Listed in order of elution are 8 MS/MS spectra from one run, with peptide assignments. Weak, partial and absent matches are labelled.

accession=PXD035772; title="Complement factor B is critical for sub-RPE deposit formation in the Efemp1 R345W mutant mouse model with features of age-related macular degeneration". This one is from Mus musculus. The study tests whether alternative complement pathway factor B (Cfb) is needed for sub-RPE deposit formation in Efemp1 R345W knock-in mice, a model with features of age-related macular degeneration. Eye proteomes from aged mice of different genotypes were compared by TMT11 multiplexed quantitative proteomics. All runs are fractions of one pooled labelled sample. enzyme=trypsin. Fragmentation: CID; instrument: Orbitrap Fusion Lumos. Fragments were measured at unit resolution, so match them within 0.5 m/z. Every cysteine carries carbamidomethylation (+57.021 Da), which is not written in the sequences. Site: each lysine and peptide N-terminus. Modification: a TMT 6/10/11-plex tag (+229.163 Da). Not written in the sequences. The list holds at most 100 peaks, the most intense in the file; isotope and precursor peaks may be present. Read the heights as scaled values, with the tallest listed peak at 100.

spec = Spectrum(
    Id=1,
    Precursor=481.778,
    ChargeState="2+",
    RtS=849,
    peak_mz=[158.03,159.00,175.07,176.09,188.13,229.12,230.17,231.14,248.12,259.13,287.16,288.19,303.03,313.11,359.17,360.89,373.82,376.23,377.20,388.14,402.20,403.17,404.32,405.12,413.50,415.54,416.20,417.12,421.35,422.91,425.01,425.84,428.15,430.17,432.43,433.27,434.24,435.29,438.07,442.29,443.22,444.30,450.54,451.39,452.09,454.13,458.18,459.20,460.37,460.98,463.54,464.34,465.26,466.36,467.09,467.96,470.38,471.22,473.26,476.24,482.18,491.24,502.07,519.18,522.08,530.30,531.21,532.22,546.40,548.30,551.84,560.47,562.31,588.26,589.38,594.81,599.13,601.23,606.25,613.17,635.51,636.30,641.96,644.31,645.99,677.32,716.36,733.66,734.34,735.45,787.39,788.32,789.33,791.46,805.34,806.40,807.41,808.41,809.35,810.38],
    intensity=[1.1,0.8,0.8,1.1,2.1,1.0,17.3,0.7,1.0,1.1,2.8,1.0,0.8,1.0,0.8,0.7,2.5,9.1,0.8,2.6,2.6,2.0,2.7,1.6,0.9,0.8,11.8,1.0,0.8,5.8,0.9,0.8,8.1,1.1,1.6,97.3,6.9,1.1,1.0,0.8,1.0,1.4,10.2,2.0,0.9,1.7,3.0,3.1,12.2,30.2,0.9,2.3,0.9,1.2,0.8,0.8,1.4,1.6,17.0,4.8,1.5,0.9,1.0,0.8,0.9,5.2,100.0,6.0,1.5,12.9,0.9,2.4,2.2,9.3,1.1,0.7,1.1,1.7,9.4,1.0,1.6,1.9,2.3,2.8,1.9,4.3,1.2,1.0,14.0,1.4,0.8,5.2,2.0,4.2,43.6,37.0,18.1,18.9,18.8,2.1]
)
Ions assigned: none
Top hit: not identified

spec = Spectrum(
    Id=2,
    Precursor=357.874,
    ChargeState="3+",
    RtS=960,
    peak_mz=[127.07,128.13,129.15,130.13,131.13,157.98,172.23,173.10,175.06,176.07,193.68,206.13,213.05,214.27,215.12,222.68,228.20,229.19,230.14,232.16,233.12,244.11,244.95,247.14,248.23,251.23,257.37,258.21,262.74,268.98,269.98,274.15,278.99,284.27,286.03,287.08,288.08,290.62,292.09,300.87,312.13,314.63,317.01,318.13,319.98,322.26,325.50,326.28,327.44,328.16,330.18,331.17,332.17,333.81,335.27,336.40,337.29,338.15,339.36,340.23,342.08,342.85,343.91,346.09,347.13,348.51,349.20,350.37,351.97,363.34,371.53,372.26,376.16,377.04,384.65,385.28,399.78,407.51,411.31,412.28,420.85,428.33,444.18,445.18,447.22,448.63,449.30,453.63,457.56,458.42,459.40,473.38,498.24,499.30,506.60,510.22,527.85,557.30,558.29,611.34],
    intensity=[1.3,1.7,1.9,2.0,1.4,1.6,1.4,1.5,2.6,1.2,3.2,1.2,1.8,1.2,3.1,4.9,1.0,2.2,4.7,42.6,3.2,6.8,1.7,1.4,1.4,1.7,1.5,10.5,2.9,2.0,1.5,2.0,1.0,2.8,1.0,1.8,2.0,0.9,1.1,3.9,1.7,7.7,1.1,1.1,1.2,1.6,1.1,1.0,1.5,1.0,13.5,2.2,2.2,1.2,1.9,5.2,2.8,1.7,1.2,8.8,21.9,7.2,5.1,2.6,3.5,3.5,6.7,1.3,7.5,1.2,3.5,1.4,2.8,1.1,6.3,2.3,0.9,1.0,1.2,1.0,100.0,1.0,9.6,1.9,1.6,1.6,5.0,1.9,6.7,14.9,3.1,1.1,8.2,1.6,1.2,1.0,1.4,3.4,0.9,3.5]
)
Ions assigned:
  175.06 y1 +R
  232.16 y2 +G
  347.13 y3 +D
  444.18 y4 +P
  222.68 y4^2
  557.30 y5 +L
  258.21 b2^2 +RE
  420.85 b5^2 +LPD
  330.18 y3-NH3
  498.24 b2-NH3
  445.18 y4 13C
  499.30 b2-NH3 13C
  558.29 y5 13C
Top hit: RELPDGR (prob. 85%)
Molecular formula: C42[13C]4H79N14[15N]O14 | Bond coverage: 5 of 6 | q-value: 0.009 | Protein's organism: Mus musculus

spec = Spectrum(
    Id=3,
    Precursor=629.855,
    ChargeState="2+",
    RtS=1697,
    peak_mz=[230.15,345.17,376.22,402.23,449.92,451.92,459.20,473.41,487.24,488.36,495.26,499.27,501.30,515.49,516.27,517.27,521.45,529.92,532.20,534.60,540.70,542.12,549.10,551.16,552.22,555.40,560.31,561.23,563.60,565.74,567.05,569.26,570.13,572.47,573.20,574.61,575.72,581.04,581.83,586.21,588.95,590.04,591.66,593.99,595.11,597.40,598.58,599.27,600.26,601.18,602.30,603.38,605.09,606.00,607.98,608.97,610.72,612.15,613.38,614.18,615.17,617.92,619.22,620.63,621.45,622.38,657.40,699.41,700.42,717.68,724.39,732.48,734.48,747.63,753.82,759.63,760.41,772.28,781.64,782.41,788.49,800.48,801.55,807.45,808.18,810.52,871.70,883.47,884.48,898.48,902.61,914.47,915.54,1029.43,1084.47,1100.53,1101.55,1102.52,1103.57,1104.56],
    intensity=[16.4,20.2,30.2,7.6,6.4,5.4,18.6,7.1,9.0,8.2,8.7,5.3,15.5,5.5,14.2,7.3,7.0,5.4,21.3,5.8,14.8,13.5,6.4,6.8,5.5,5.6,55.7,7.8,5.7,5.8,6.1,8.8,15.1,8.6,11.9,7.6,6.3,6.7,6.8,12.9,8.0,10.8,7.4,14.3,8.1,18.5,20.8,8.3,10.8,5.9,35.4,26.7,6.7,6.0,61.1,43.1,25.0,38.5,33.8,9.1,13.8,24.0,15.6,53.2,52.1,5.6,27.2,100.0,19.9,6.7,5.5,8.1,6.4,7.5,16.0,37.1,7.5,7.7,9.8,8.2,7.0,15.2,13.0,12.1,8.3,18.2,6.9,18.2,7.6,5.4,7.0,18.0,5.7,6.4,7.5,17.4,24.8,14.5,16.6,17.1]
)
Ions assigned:
  376.22 y1 +K
  602.30 y3 +PE
  699.41 y4 +P
  800.48 y5 +T
  914.47 y6 +N
  345.17 b1 +D
  459.20 b2 +N
  560.31 b3 +T
  657.40 b4 +P
  883.47 b6 +PE
  487.24 y2-H2O
  532.20 a3
  620.63 precursor-H2O^2
  561.23 b3 13C
  700.42 y4 13C
  884.48 b6 13C
  915.54 y6 13C
Top hit: DNTPPEK (prob. 60%)

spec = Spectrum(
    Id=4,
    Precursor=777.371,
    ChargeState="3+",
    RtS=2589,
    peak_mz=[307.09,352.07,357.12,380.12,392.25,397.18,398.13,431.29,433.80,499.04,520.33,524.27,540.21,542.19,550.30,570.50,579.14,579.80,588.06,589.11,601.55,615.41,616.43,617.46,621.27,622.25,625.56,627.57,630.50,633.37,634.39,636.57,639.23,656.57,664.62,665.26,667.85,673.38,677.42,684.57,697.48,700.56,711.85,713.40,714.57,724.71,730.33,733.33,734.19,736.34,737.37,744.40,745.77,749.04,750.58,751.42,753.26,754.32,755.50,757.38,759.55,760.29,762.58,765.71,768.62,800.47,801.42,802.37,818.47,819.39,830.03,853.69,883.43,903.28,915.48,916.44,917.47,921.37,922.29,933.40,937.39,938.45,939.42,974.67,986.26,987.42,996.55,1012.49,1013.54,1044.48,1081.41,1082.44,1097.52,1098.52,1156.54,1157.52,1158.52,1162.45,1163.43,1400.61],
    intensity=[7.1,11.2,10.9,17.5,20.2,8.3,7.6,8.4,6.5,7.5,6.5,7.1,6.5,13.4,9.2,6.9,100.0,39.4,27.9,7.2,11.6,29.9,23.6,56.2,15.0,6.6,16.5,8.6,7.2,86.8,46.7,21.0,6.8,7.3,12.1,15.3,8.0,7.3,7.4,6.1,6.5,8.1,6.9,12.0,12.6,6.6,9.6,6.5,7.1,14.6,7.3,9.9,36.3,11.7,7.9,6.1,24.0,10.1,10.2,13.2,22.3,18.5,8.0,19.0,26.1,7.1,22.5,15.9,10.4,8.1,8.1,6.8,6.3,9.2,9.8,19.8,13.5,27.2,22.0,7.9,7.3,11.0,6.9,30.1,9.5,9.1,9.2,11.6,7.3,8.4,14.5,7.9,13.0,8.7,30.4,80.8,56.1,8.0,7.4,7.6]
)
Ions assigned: none
Top hit: not identified

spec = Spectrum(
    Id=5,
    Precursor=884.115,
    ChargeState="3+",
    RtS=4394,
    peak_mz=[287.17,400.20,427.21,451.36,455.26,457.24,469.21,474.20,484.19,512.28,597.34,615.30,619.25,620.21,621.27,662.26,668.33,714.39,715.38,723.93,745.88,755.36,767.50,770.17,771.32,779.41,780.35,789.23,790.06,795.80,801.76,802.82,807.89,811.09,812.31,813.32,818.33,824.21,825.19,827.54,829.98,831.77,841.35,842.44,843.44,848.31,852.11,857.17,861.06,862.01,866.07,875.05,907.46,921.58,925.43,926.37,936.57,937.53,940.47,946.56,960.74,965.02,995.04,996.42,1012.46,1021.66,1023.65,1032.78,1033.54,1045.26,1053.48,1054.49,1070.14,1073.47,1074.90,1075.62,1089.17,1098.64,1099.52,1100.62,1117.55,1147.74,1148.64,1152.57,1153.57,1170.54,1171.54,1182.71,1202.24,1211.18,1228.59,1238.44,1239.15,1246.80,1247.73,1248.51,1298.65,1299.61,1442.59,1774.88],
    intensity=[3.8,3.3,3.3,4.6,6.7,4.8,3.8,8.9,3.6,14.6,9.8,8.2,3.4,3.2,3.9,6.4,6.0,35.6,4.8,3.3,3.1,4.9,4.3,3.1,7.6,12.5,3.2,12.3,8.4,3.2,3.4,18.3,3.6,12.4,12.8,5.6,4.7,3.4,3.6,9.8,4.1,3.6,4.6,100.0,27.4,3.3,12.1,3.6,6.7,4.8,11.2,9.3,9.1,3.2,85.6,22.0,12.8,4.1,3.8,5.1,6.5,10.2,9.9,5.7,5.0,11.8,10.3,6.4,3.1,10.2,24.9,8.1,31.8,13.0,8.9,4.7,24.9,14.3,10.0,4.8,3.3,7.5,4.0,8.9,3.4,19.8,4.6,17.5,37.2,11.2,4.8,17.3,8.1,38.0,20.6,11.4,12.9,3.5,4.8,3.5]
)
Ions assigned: none
Top hit: unknown

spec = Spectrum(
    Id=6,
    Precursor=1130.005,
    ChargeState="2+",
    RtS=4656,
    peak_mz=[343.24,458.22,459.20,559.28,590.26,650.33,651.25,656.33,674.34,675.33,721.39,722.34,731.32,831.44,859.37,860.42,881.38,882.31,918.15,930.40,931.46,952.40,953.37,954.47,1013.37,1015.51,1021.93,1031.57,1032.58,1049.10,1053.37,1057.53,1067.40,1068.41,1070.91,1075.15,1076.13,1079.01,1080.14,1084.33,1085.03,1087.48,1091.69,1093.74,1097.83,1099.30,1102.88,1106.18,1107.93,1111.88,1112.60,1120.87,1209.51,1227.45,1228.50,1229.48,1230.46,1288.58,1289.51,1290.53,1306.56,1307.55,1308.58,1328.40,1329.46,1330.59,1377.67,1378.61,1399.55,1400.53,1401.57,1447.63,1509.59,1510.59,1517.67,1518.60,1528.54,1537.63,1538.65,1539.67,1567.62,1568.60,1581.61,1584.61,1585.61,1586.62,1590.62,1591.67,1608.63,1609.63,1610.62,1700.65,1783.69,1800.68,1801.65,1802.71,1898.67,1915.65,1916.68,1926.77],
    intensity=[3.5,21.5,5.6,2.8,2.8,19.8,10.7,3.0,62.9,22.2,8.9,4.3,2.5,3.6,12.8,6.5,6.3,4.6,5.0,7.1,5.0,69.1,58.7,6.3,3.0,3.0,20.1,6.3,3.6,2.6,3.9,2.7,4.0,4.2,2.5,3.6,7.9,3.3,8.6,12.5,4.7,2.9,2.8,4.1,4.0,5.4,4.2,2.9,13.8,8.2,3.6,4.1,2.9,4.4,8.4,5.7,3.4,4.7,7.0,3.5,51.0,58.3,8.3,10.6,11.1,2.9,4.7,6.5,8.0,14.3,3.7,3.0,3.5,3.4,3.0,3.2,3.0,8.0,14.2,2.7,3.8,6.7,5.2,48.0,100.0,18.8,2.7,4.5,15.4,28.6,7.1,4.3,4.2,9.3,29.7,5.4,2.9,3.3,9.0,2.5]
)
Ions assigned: none
Top hit: none found

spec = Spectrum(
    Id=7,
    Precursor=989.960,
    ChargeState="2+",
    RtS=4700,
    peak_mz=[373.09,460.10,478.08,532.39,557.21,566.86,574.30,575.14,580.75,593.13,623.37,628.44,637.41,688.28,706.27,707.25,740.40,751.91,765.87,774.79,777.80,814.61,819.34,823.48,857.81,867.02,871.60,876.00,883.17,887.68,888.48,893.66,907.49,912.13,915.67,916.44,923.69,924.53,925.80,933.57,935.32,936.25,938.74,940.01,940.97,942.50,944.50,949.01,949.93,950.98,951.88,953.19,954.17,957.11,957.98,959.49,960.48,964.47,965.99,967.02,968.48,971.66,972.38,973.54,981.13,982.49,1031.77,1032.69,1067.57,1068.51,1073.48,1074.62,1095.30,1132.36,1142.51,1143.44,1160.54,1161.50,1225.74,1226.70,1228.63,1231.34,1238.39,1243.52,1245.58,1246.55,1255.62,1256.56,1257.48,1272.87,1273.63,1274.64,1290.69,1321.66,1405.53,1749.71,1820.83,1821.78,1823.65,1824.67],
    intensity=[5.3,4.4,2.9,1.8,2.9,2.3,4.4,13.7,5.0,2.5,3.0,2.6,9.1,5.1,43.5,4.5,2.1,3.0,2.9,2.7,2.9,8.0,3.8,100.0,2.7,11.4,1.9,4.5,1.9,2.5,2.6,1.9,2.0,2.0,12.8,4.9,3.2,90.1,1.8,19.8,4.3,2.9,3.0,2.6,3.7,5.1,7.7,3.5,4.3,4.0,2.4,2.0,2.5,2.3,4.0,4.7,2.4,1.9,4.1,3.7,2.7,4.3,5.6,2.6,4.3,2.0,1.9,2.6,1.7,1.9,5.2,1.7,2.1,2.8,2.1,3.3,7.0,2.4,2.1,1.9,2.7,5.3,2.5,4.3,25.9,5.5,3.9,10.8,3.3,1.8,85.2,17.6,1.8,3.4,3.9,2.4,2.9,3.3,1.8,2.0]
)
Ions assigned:
  706.27 y6
  819.34 y7 +L
  1405.53 y12
  574.30 b3 +STR
  959.49 b6 +PCQ
  1073.48 b7 +N
  1160.54 b8 +S
  1273.63 b9 +L
  637.41 b9^2
  823.48 b12^2 +PCD
  867.02 b13^2 +S
  924.53 b14^2 +D
  688.28 y6-H2O
  557.21 b3-NH3
  942.50 b6-NH3
  1142.51 b8-H2O
  1143.44 b8-NH3
  1255.62 b9-H2O
  1256.56 b9-NH3
  915.67 b14-H2O^2
  1245.58 a9
  707.25 y6 13C
  960.48 b6 13C
  1074.62 b7 13C
  1161.50 b8 13C
  1257.48 b9-NH3 13C
  1274.64 b9 13C
Top hit: STRPCQNSLPCDSDL (prob. 95%)
Molecular formula: C76[13C]4H132N23[15N]O30S2 | Bond coverage: 8 of 14 | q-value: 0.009 | Protein's organism: Mus musculus

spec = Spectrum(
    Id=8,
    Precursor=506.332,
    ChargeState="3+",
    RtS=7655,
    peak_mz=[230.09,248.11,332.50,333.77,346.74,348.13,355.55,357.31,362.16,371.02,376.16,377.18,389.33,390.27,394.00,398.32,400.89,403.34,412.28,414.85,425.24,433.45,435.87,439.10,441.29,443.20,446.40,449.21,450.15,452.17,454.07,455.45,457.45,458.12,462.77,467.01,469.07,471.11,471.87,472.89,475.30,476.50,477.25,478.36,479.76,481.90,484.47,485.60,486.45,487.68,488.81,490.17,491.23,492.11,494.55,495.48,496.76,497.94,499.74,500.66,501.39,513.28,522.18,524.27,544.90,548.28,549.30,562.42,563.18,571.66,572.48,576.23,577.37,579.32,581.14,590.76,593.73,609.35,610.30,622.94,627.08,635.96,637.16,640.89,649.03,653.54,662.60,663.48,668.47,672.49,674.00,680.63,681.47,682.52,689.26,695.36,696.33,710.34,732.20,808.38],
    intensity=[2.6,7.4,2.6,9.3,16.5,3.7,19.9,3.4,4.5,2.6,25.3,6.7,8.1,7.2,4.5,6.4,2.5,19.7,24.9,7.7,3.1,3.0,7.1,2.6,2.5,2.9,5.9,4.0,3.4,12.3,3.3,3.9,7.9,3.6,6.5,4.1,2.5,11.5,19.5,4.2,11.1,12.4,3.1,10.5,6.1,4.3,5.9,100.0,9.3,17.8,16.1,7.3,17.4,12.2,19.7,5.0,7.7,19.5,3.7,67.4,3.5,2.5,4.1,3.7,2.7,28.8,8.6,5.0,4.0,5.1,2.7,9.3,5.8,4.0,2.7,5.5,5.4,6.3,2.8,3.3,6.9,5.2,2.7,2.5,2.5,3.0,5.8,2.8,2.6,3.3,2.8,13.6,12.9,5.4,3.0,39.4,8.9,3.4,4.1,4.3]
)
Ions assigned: none
Top hit: unidentified